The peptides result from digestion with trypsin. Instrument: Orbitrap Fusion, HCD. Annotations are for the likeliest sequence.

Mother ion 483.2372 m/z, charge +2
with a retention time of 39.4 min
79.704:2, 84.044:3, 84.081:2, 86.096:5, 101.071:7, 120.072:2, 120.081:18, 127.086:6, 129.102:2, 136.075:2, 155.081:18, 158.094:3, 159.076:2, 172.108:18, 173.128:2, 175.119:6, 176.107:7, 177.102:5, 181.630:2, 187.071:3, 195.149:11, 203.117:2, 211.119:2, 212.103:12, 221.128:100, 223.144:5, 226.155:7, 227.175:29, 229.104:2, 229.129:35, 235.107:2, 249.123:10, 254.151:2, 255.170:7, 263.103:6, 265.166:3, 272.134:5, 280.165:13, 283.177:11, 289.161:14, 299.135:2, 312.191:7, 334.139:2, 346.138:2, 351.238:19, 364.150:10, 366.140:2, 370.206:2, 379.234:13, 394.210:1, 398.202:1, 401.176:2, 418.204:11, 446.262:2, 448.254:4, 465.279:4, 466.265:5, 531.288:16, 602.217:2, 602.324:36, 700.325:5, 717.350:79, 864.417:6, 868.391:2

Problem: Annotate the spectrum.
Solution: 84.044 = E-H2O immonium, 86.096 = L/I immonium, 120.081 = F immonium, 158.094 = y1-NH3, 159.076 = internal DA-CO, 175.119 = y1, 187.071 = internal DA, 221.128 = a2, 235.107 = internal FD-CO, 249.123 = b2, 263.103 = internal FD, 272.134 = y2-NH3, 289.161 = y2, 334.139 = internal FDA, 346.138 = b3-H2O, 364.150 = b3, 401.176 = y3-NH3, 418.204 = y3, 531.288 = y4, 602.324 = y5, 700.325 = y6-NH3, 717.350 = y6, 864.417 = y7

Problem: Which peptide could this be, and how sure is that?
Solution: TFDALENR (secure)

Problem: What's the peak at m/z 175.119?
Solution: The m/z 175.119 peak is y1, meaning the last residue (R), charge 1+.

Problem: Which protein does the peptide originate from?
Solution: UDP-glycosyltransferase 88A1 (UGT88A1, Q9LK73), residues 216 to 223 (other genes whose proteins hold it: 4).

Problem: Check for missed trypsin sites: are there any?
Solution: The peptide contains none.

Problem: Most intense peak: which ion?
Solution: m/z 221.128: a2, the first 2 residues (TF), charge 1+, minus CO.